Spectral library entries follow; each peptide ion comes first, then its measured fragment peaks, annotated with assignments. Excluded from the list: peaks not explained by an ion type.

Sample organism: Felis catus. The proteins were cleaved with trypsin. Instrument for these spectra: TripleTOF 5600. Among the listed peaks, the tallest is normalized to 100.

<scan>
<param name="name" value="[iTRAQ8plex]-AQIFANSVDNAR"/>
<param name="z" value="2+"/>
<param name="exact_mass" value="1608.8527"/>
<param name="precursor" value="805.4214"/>
<mass>175.117 305.210 360.195 376.243 504.315 589.388 617.400 661.331 817.489</mass>
<y>37 24 100 83 39 11 26 73 13</y>
<annotation>"y1" "intact tag" "y3" "b1" "b2" "a3" "b3" "y6" "b5-H2O"</annotation>
</scan>
Confidence: probable, 90%

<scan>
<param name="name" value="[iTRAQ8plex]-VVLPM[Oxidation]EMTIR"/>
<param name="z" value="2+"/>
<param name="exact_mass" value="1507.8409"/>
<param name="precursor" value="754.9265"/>
<mass>175.117 288.202 374.136 376.282 404.279 475.347 503.348 520.292 588.438 616.433 649.336 829.424 893.423 942.511 1006.515 1105.581 1508.858</mass>
<y>17 5 4 19 100 9 50 12 4 38 6 66 21 28 10 45 96</y>
<annotation>"y1" "y2" "internal-PM[Oxidation]E" "a1" "b1" "a2" "b2" "y4" "a3" "b3" "y5" "y7-CH4SO" "y7" "y8-CH4SO" "y8" "y9" "prec"</annotation>
</scan>
Confidence: confident, 99%